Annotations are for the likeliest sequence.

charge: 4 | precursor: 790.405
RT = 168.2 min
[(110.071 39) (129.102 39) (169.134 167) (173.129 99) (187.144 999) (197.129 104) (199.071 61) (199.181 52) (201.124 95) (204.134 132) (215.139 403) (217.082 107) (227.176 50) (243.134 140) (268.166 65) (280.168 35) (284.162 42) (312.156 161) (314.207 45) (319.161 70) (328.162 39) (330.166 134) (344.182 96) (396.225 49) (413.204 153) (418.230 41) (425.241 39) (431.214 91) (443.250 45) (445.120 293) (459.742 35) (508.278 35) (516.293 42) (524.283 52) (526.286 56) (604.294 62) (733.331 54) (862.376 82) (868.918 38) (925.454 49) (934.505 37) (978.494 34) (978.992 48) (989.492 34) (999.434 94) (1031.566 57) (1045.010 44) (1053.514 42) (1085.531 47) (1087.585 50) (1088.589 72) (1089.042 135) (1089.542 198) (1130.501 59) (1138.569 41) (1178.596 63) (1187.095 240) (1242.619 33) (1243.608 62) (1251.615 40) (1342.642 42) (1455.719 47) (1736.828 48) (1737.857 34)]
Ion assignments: 204.134 y2 +GK; 319.161 y3 +D; 418.230 y4 +V; 604.294 y6 +GE; 733.331 y7 +E; 862.376 y8 +E; 999.434 y9 +H; 1342.642 y12 +VIM; 1455.719 y13 +L; 1736.828 y15 +SH[Carbamidomethyl]; 868.918 y15^2; 925.454 y16^2 +I; 989.492 y17^2 +Q; 1053.514 y18^2 +Q; 1089.042 y19^2 +A; 1138.569 y20^2 +V; 1187.095 y21^2 +P; 1251.615 y22^2 +E; 215.139 b2 +TI; 344.182 b3 +E; 431.214 b4 +S; 129.102 y1-H2O; 1045.010 y18-NH3^2; 1178.596 y21-NH3^2; 1242.619 y22-H2O^2; 197.129 b2-H2O; 413.204 b4-H2O; 526.286 b5-H2O; 187.144 a2; 173.129 int. SI-CO; 199.071 int. ES-H2O; 199.181 int. IL-CO; 201.124 int. SI; 217.082 int. ES; 227.176 int. IL; 243.134 int. IE; 268.166 int. PVA; 312.156 int. IES-H2O; 314.207 int. SIL; 328.162 int. AQQ; 330.166 int. IES; 396.225 int. PVAQ; 443.250 int. IESI; 524.283 int. PVAQQ; 110.071 Imm-H; 1089.542 y19^2 iso1
Proposed peptide: TIESILEPVAQQISH[Carbamidomethyl]LVIMHEEGEVDGK, moderate, 70%
Observed mass: 3157.591 Da

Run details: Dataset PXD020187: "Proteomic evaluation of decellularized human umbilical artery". The sample is from Homo sapiens. Sample conditions: material: umbilical artery; treatment: native (not decellularized). The protease here was trypsin. Fragmentation by HCD; spectra measured on LTQ.